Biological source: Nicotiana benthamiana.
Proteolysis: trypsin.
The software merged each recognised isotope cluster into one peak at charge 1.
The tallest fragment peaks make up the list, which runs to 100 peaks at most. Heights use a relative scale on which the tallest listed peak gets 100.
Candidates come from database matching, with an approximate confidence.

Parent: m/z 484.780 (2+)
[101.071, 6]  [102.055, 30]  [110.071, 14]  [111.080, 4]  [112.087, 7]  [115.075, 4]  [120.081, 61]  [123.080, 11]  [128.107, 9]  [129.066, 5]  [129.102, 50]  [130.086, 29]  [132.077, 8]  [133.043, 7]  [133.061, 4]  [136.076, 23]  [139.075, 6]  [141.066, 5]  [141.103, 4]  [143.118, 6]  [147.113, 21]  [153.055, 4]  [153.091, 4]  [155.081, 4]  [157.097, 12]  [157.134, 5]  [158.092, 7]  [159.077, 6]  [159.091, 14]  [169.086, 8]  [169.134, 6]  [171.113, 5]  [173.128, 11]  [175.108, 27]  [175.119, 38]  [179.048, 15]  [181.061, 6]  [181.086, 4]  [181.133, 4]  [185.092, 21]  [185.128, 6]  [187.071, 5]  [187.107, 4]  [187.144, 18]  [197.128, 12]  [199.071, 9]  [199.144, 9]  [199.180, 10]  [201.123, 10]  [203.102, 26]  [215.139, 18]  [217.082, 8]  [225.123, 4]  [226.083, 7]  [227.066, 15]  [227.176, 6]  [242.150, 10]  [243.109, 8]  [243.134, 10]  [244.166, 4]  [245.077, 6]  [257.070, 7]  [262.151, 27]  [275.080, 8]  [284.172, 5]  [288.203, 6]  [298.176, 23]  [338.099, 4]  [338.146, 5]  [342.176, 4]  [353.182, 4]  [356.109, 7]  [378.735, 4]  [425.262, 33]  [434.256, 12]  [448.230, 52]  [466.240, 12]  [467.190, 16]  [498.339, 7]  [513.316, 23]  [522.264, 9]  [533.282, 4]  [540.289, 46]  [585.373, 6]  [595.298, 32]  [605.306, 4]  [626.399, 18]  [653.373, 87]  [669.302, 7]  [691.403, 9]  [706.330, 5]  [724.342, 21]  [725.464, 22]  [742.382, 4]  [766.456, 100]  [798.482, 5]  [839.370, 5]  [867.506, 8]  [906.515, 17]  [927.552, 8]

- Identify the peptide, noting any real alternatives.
  TTLLDHIR (99%)

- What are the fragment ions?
  175.12 -> y1, 288.20 -> y2, 425.26 -> y3, 540.29 -> y4, 653.37 -> y5, 766.46 -> y6, 867.51 -> y7, 434.26 -> y7++, 203.10 -> b2, 158.09 -> y1-NH3, 185.09 -> b2-H2O, 298.18 -> b3-H2O, 175.11 -> a2, 110.07 -> imm. H, 112.09 -> imm. R-NH3

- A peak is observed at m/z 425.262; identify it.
  The ion observed at m/z 425.262 is y3. It represents the last 3 residues (HIR), charge 1+.